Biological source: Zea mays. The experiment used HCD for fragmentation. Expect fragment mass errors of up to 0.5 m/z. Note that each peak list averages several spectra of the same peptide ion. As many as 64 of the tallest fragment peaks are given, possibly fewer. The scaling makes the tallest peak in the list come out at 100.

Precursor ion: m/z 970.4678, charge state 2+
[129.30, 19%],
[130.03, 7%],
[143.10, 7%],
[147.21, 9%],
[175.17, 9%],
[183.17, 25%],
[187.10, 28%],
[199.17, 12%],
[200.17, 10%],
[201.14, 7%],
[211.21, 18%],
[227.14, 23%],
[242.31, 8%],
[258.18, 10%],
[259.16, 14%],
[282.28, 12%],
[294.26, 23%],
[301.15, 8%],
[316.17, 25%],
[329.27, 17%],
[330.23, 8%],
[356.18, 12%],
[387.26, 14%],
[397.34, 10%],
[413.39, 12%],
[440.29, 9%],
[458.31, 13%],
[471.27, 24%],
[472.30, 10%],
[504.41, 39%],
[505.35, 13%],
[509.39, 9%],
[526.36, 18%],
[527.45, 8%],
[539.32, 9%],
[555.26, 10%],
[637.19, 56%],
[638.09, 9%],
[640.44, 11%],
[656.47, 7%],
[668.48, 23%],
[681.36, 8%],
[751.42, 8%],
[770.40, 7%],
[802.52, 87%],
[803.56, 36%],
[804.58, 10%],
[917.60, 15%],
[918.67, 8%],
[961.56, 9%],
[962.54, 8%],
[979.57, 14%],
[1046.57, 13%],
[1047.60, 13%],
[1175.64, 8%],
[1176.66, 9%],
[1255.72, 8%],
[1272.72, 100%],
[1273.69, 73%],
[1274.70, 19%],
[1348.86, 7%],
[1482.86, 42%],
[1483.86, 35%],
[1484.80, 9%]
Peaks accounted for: 147.21 -> y1 +K, 294.26 -> y2 +F, 504.41 -> y4 +PI, 802.52 -> y7 +PSN, 917.60 -> y8 +D, 1046.57 -> y9 +E, 1175.64 -> y10 +E, 1272.72 -> y11 +P, 637.19 -> y11++, 1482.86 -> y13 +PL, 143.10 -> b2 +AA, 200.17 -> b3 +G, 329.27 -> b4 +E, 458.31 -> b5 +E, 555.26 -> b6 +P, 668.48 -> b7 +L, 129.30 -> y1-H2O, 1255.72 -> y11-NH3, 183.17 -> b3-NH3, 440.29 -> b5-H2O, 301.15 -> a4, 640.44 -> a7, 961.56 -> parent-H2O++, 505.35 -> y4 13C, 803.56 -> y7 13C, 918.67 -> y8 13C, 1273.69 -> y11 13C, 1483.86 -> y13 13C
Potential peptides:
1. AAGEEPLPEEDPSNPIFK, 99%
Mods: none; Formula: C86H130N20O31; Bond coverage: 13 of 17; Order not fixed by the main ion series: P12-N14, P15-I16